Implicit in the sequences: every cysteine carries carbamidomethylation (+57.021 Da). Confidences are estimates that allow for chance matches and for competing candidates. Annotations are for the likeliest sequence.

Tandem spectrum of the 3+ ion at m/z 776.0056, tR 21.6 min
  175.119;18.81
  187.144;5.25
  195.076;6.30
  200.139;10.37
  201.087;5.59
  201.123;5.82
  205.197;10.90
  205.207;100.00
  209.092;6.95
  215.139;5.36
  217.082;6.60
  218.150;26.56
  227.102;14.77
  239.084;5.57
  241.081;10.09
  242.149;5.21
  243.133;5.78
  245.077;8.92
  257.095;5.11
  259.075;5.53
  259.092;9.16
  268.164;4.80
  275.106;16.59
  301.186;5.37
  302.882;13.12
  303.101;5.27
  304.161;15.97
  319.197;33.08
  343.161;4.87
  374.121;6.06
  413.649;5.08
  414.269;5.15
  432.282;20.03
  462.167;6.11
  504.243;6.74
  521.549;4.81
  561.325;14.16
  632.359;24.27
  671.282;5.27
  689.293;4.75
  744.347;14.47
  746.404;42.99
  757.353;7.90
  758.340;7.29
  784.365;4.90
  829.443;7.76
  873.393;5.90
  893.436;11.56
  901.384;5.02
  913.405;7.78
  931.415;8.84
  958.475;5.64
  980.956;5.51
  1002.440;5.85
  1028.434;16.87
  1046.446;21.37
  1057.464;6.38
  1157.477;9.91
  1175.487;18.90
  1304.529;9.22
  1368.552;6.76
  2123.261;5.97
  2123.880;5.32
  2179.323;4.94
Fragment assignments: 187.144 is int(LT-CO); 200.139 is y2-H2O; 201.087 is int(AE); 201.123 is y2-NH3; 215.139 is int(LT); 217.082 is int(ED-CO); 218.150 is y2; 241.081 is int(EE-H2O); 243.133 is int(LE); 245.077 is int(ED); 259.092 is int(EE); 275.106 is a2; 301.186 is y3-H2O; 303.101 is b2; 319.197 is y3; 374.121 is int(EDE); 414.269 is y4-H2O; 432.282 is y4; 462.167 is int(EM(ox)NA); 561.325 is y5; 632.359 is y6; 671.282 is b5-H2O; 689.293 is b5; 746.404 is y7; 784.365 is b6-H2O; 829.443 is y8-CH4SO; 893.436 is y8; 913.405 is b7-H2O; 931.415 is b7; 1028.434 is b8-H2O; 1046.446 is b8; 1157.477 is b9-H2O; 1175.487 is b9; 1304.529 is b10
Candidate peptides:
1. (ac)-EMTERLEDEEEM(ox)NAELTAK - 0.85
Modified residues: acetylation on the N-terminus and oxidation on M12 | Elemental formula: C93H152N24O41S2 | Theoretical neutral mass: 2324.9988 Da | Precursor error: -1.7 ppm | Cleavages seen: 13 of 18 | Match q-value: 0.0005 | Residues the ladder does not order: E1-M2, T3-R5, L6-E7, A18-K19

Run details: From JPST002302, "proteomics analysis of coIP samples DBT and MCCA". The sample originates from Mus musculus. Digestion protease: trypsin. The measurements used Q Exactive as the mass spectrometer and HCD for fragmentation.